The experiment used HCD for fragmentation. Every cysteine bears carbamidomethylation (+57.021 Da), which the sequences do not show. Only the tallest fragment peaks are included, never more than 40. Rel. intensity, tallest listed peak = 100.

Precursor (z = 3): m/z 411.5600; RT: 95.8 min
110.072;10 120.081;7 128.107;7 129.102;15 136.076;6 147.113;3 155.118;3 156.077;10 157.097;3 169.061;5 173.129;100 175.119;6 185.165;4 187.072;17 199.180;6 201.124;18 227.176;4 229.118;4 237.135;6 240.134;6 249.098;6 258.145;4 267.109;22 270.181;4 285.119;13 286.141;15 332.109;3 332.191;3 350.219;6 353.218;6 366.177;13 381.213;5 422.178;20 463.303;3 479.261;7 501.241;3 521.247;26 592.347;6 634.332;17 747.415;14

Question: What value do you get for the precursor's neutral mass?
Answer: First m/z − 1.00728, then × 3: 1231.658 Da.

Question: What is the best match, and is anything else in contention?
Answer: TVEGVLIVHEH, 99%

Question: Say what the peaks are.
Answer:
imm. H 110.072
internal GV-CO 129.102
y1 156.077
internal GV 157.097
internal EG-H2O 169.061
a2 173.129
internal EG 187.072
internal LI-CO 199.180
b2 201.124
internal LI 227.176
internal VE 229.118
internal VH 237.135
y2-H2O 267.109
internal GVL 270.181
y2 285.119
internal VEG 286.141
internal IVH 350.219
internal VHE 366.177
y3 422.178
internal LIVH 463.303
internal IVHE 479.261
y4 521.247
y5 634.332
y6 747.415

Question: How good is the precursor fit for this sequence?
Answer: By calculation the m/z is 411.5593, which means an error of +1.7 ppm.

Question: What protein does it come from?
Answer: Cleavage and polyadenylation specificity factor subunit 5 (NUDT21, O43809), residues 79 to 89.

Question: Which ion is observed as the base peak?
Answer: The peak at m/z 173.129 is assigned to a2, which represents the first 2 residues (TV), charge 1+, minus CO.

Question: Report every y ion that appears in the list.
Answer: y1, y2, y3, y4, y5 and y6.